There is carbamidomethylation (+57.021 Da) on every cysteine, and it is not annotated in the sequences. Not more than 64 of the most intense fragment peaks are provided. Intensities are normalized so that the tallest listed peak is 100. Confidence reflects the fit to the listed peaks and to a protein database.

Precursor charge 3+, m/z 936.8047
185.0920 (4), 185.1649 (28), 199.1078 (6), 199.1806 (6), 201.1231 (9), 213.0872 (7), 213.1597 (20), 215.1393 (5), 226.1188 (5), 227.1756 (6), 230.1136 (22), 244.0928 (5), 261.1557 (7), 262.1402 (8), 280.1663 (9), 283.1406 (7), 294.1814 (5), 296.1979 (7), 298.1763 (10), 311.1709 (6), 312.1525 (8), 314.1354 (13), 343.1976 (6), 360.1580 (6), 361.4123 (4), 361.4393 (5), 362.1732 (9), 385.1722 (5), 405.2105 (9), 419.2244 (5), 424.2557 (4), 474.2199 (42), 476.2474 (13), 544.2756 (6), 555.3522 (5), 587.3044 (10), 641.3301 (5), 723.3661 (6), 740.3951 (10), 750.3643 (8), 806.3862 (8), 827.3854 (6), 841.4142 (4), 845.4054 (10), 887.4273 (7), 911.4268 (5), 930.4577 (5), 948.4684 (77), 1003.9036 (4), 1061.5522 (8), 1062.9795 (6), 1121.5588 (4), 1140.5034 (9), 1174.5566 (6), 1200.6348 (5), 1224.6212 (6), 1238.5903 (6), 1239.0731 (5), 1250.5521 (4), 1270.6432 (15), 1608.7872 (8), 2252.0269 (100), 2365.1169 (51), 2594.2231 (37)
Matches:
  VTQTNPVPVTYPTDAYIPTYLPDDK: 0.99
Formula: C129H194N28O42 | Mass error: +0.6 ppm | Bonds covered: 12 of 24 | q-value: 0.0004 | From protein: Chromatin structure-remodeling complex protein RSC6 (RSC6, P25632) | Location: 2-26 | Observed mass: 2807.392 Da
Matched peaks: b2 at 201.12 | y2 at 262.14 | internal-PVT-H2O at 280.17 | internal-PVP at 294.18 | internal-VPV at 296.20 | internal-PVT at 298.18 | b3-H2O at 311.17 | b3-NH3 at 312.15 | internal-PTD at 314.14 | internal-TYP at 362.17 | internal-PTDA at 385.17 | y4 at 474.22 | b5 at 544.28 | y5 at 587.30 | b6 at 641.33 | b7-NH3 at 723.37 | b7 at 740.40 | y6 at 750.36 | y8-H2O at 930.46 | y8 at 948.47 | y9 at 1061.55 | b11 at 1200.63 | y10 at 1224.62 | y14 at 1608.79

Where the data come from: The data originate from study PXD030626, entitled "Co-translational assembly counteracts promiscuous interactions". Organism(s): Saccharomyces cerevisiae. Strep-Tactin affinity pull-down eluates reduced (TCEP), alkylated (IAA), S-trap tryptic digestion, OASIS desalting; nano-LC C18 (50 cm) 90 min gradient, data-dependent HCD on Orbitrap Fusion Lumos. Experimental condition: material: affinity pull-down eluate. Protease used: trypsin. The peptides were measured on Orbitrap Fusion Lumos. Fragments with a clear isotope pattern were recalculated as singly charged ions.